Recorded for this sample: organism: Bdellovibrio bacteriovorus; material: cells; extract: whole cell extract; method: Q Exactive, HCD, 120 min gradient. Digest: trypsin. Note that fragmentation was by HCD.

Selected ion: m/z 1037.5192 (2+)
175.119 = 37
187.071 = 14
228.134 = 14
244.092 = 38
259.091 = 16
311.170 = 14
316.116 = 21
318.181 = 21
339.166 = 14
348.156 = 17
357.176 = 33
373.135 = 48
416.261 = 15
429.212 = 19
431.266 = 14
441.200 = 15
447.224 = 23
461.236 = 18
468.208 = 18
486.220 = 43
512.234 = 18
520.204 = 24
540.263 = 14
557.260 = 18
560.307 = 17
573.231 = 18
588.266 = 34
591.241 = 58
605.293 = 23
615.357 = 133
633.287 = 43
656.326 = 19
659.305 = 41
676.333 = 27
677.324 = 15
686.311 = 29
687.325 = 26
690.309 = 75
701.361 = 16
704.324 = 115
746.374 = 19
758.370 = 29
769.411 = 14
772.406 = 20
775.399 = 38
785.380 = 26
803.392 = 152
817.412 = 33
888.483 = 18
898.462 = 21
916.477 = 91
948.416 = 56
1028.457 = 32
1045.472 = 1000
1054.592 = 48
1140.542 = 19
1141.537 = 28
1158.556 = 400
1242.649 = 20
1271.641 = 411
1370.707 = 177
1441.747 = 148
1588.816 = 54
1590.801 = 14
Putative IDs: no peptide assigned
Observed mass: 2073.024 Da